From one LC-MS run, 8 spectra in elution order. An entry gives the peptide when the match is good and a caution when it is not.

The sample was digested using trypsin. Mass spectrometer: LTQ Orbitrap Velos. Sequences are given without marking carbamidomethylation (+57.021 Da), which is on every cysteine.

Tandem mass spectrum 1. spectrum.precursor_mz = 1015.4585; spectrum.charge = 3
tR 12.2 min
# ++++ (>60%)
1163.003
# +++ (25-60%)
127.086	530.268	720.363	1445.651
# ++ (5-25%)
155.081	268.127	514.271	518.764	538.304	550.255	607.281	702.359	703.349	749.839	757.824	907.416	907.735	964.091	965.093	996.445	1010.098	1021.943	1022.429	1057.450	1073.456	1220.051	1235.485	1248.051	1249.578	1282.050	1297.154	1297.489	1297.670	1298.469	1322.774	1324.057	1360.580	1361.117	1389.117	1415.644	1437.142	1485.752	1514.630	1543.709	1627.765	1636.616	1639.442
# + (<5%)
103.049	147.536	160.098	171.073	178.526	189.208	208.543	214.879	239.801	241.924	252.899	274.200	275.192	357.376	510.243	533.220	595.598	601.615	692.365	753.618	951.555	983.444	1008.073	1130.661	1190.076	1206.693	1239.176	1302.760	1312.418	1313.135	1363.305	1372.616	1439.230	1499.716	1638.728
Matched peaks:
530.268: y5+
1073.456: y11+
1514.630: y15+
757.824: y15++
1021.943: y21++
1163.003: y24++ +PGQ
1248.051: y26++ +GL
1389.117: y29++ +GPQ
1445.651: y30++ +P[Oxidation]
964.091: y30+++
996.445: y31+++ +P
155.081: b2+ +GP
268.127: b3+ +P[Oxidation]
550.255: b6+ +GPQ
607.281: b7+ +G
720.363: b8+ +L
1437.142: y30-NH3++
702.359: b8-H2O+
703.349: b8-NH3+
127.086: a2+
692.365: a8+
Suggested sequence: GPP[Oxidation]GPQGLPGQP[Oxidation]GTAGEP[Oxidation]GRDGNP[Oxidation]GSDGQP[Oxidation]GR
Certainty: 35%
Observed mass: 3043.354 Da

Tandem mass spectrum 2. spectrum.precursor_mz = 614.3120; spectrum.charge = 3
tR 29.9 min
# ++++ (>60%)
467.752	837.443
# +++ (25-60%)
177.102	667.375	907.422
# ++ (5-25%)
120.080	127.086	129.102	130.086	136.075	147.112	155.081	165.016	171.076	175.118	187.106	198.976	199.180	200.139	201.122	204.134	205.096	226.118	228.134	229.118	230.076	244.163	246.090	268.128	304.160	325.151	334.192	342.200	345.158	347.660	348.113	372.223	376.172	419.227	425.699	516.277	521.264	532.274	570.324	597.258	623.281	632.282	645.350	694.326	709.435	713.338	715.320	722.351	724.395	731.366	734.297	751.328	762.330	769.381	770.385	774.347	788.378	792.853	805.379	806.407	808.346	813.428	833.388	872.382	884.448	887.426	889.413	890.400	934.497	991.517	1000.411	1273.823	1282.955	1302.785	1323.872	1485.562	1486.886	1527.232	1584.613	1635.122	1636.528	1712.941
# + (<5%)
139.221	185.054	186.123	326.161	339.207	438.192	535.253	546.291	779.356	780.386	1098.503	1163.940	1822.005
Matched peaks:
147.112: y1+ +K
204.134: y2+ +G
570.324: y6+
667.375: y7+ +P
334.192: y7++
724.395: y8+ +G
837.443: y9+ +P[Oxidation]
419.227: y9++
934.497: y10+ +P
467.752: y10++
991.517: y11+ +G
907.422: b11+
130.086: y1-NH3+
186.123: y2-H2O+
187.106: y2-NH3+
889.413: b11-H2O+
890.400: b11-NH3+
129.102: a2+
226.118: int(AGP)
268.128: int(GPP[Oxidation])
325.151: int(GPP[Oxidation]G)
535.253: int(PP[Oxidation]GPP[Oxidation]G)
Suggested sequence: VGPP[Oxidation]GPSGNAGPP[Oxidation]GPP[Oxidation]GPVGK
Certainty: 60%
Close rivals: VGPP[Oxidation]GPSGNAGPP[Oxidation]GPPGP[Oxidation]VGK, 5%
The doubt is over which residue is modified.
Observed mass: 1839.914 Da

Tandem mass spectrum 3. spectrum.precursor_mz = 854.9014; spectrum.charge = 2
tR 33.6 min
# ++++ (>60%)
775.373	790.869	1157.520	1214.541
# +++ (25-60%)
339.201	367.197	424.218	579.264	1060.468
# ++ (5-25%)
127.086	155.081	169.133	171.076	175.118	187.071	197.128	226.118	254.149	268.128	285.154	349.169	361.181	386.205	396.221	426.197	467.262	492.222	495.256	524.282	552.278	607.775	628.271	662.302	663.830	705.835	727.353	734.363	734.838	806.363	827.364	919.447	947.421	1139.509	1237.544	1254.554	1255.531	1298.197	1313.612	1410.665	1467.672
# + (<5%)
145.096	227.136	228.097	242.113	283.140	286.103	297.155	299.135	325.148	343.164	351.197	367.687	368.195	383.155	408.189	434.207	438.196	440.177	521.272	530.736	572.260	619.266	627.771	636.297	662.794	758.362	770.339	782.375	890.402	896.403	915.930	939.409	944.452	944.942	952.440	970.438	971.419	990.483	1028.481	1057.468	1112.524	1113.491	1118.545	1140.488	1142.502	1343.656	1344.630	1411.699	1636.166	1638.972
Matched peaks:
175.118: y1+ +R
361.181: y3+ +GE
492.222: y4+ +M
775.373: y7+ +P[Oxidation]GL
890.402: y8+ +D
947.421: y9+ +G
1060.468: y10+ +P[Oxidation]
530.736: y10++
1157.520: y11+ +P
579.264: y11++
1214.541: y12+ +G
607.775: y12++
1313.612: y13+ +V
1410.665: y14+ +P
705.835: y14++
1467.672: y15+ +G
790.869: y16++ +P[Oxidation]
242.113: b3+ +GAP[Oxidation]
299.135: b4+ +G
495.256: b6+ +PV
552.278: b7+ +G
1139.509: y11-H2O+
1140.488: y11-NH3+
467.262: a6+
524.282: a7+
127.086: int(GP-CO)
155.081: int(GP)
169.133: int(PV-CO)
171.076: int(P[Oxidation]G)
187.071: int(GE)
197.128: int(PV)
254.149: int(GPV)
268.128: int(P[Oxidation]GP)
286.103: int(P[Oxidation]GD)
325.148: int(GPP[Oxidation]G)
367.197: int(P[Oxidation]GPV)
383.155: int(PP[Oxidation]GD)
424.218: int(P[Oxidation]GPVG)
521.272: int(P[Oxidation]GPVGP)
Suggested sequence: GAP[Oxidation]GPVGPP[Oxidation]GDP[Oxidation]GLMGER
Certainty: 75%
Observed mass: 1707.788 Da

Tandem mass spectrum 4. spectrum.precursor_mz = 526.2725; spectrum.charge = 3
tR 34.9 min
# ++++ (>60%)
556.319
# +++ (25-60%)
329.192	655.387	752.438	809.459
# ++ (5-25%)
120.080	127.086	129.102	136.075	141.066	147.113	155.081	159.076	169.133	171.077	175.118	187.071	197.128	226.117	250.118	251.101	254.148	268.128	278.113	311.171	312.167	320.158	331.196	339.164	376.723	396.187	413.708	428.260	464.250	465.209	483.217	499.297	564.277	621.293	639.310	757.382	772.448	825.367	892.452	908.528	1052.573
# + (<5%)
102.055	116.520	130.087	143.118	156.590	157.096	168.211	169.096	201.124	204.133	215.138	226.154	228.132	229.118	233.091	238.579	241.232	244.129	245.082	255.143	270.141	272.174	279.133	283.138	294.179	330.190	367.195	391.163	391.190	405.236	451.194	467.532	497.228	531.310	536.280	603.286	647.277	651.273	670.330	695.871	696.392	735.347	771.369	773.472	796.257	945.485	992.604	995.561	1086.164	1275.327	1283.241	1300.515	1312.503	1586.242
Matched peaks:
175.118: y1+ +R
272.174: y2+ +P
329.192: y3+ +G
428.260: y4+ +V
499.297: y5+ +A
556.319: y6+ +G
655.387: y7+ +V
752.438: y8+ +P
376.723: y8++
809.459: y9+ +G
405.236: y9++
908.528: y10+ +V
995.561: y11+ +S
1052.573: y12+ +G
695.871: y16++
464.250: y16+++
187.071: b2+ +GE
825.367: b10+
255.143: y2-NH3+
312.167: y3-NH3+
651.273: b8-H2O+
159.076: a2+
127.086: int(GP-CO)
129.102: int(VG-CO)
155.081: int(GP)
157.096: int(VG)
169.096: int(PA)
169.133: int(PV-CO)
171.077: int(P[Oxidation]G)
197.128: int(PV)
226.117: int(GPA)
228.132: int(VGA)
244.129: int(GSV)
254.148: int(VGP)
268.128: int(P[Oxidation]GP)
283.138: int(GPAG)
311.171: int(GPVG)
339.164: int(P[Oxidation]GPA)
396.187: int(P[Oxidation]GPAG)
483.217: int(P[Oxidation]GPAGS)
102.055: E immonium
Suggested sequence: GEP[Oxidation]GPAGSVGPVGAVGPR
Certainty: 70%
Close rivals: GEPGP[Oxidation]AGSVGPVGAVGPR, 5%
The doubt is over which residue is modified.
Observed mass: 1575.796 Da

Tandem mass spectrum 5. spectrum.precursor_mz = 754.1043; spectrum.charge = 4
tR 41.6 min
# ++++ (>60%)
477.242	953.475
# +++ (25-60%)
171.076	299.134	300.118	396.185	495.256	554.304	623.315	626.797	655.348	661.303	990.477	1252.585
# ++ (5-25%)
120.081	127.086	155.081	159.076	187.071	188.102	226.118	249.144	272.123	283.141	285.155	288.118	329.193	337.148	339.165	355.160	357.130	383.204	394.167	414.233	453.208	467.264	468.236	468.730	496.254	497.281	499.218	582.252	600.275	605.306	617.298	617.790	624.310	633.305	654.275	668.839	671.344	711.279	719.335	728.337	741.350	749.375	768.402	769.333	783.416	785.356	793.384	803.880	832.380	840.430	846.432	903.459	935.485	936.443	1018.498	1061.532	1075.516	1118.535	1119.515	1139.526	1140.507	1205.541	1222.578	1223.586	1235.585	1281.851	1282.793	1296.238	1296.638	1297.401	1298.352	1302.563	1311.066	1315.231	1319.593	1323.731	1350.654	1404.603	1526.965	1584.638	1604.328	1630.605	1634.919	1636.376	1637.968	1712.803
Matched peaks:
329.193: y3+ +GPR
497.281: y5+ +PA
249.144: y5++
554.304: y6+ +G
655.348: y7+ +T
783.416: y8+ +Q
840.430: y9+ +G
953.475: y10+ +P[Oxidation]
477.242: y10++
1139.526: y12+ +GE
1252.585: y13+ +P[Oxidation]
626.797: y13++
803.880: y17++
832.380: y18++ +G
155.081: b2+ +GP
396.185: b5+ +P[Oxidation]GA
495.256: b6+ +V
623.315: b8+ +GA
793.384: b10+ +P[Oxidation]G
1018.498: b12+ +PQ
1075.516: b13+ +G
1222.578: b14+ +F
1350.654: b15+ +Q
383.204: y4-NH3+
936.443: y10-NH3+
468.236: y10-H2O++
468.730: y10-NH3++
617.790: y13-H2O++
605.306: b8-H2O+
1205.541: b14-NH3+
127.086: a2+
159.076: int(TG)
171.076: int(P[Oxidation]G)
187.071: int(GE)
226.118: int(PQ)
283.141: int(GPQ)
285.155: int(GAVG)
299.134: int(P[Oxidation]GQ)
300.118: int(GEP[Oxidation])
339.165: int(PP[Oxidation]GA)
355.160: int(PAGE)
453.208: int(P[Oxidation]GPQG)
600.275: int(P[Oxidation]GPQGF)
120.081: F immonium
1223.586: b14+ M+1
Suggested sequence: GPP[Oxidation]GAVGAP[Oxidation]GPQGFQGPAGEP[Oxidation]GEP[Oxidation]GQTGPAGPR
Certainty: 65%
Close rivals: GP[Oxidation]PGAVGAP[Oxidation]GPQGFQGPAGEP[Oxidation]GEP[Oxidation]GQTGPAGPR, 5%
The doubt is over which residue is modified.
Observed mass: 3012.388 Da

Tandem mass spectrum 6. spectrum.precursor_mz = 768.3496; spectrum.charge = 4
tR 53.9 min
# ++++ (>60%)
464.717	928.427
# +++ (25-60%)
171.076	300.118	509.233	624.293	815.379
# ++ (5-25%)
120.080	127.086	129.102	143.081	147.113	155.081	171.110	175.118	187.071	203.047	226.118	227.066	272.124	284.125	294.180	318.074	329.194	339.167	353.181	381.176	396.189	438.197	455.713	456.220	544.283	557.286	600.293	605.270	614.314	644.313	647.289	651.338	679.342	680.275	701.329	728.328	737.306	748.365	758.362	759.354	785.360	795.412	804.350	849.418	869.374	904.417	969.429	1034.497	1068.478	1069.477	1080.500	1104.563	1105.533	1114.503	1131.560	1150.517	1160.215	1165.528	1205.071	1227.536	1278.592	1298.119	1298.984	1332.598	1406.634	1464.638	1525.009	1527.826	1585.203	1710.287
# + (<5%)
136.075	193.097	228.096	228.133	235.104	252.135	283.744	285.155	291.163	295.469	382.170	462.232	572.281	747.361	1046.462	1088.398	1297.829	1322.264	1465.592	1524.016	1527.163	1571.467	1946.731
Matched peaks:
175.118: y1+ +R
329.194: y3+ +GP
557.286: y5+ +PM
614.314: y6+ +G
701.329: y7+ +S
758.362: y8+ +G
815.379: y9+ +G
928.427: y10+ +P[Oxidation]
464.717: y10++
1114.503: y12+ +GE
1227.536: y13+ +P[Oxidation]
804.350: y17++
171.110: b2+ +GL
679.342: b8+
849.418: b10+ +P[Oxidation]G
1131.560: b13+ +PQG
1278.592: b14+ +F
455.713: y10-H2O++
605.270: y13-H2O++
228.096: int(P[Oxidation]GG)
252.135: int(GPP)
284.125: int(PGE)
300.118: int(GEP[Oxidation])
339.167: int(PP[Oxidation]GA)
381.176: int(P[Oxidation]GPP[Oxidation])
396.189: int(P[Oxidation]GPQ)
438.197: int(P[Oxidation]GPP[Oxidation]G)
509.233: int(P[Oxidation]GPP[Oxidation]GA)
120.080: F immonium
Suggested sequence: GLP[Oxidation]GPP[Oxidation]GAP[Oxidation]GPQGFQGPPGEP[Oxidation]GEP[Oxidation]GGSGPMGPR
Certainty: 60%
Observed mass: 3069.369 Da

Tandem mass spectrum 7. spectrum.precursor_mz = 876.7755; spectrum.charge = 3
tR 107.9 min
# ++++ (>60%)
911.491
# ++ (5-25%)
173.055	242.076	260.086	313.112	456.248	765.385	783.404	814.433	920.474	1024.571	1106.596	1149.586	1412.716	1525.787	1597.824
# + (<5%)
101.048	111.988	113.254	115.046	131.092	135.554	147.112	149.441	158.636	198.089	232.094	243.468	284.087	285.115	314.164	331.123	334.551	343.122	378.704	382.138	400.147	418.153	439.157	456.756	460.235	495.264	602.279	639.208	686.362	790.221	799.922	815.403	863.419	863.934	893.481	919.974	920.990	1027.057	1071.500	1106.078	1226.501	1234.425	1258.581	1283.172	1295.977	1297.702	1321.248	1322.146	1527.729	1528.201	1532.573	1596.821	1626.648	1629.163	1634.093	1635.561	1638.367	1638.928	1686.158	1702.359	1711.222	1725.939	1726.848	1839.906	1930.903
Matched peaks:
147.112: y1+ +K
460.235: y4+ +PTD
814.433: y7+ +PTR
911.491: y8+ +P
456.248: y8++
1024.571: y9+ +L
1297.702: y11+ +CI
1412.716: y12+ +D
1525.787: y13+ +L
1596.821: y14+ +A
919.974: y16++ +LE
1027.057: y18++ +TL
1106.078: y20++ +GT
1149.586: y21++ +S
173.055: b2+ +DG
260.086: b3+ +S
331.123: b4+ +A
418.153: b5+ +S
893.481: y8-H2O+
242.076: b3-H2O+
313.112: b4-H2O+
400.147: b5-H2O+
232.094: a3+
920.474: y16++ M+1
1597.824: y14+ M+1
Suggested sequence: DGSASGTTLLEALDCILPPTRPTDK
Certainty: 90%
Elemental formula: C111H186N30O41S; Calculated mass: 2627.3112 Da; Mass error: -2.5 ppm; Bond coverage: 15 of 24; Observed mass: 2627.305 Da

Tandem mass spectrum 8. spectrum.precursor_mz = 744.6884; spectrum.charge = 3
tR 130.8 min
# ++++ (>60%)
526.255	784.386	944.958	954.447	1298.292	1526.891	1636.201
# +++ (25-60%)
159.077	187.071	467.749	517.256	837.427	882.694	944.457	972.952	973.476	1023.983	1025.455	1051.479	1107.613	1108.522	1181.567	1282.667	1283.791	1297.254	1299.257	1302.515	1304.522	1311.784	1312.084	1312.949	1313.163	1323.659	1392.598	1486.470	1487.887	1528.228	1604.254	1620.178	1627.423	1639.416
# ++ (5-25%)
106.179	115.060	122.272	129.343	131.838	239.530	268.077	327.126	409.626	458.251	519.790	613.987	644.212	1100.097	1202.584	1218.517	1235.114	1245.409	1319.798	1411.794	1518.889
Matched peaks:
517.256: y5+
784.386: y8+ +PP[Oxidation]G
954.447: y10+ +P[Oxidation]G
526.255: y11++ +P
1108.522: y12+ +G
944.457: y20++
187.071: b2+ +GE
1025.455: b11+
1181.567: b13+ +VG
327.126: b4-H2O+
159.077: a2+
944.958: y20++ M+1
Suggested sequence: GETGPAGRP[Oxidation]GEVGPP[Oxidation]GPP[Oxidation]GP[Oxidation]AGEK
Certainty: 30%
Observed mass: 2231.043 Da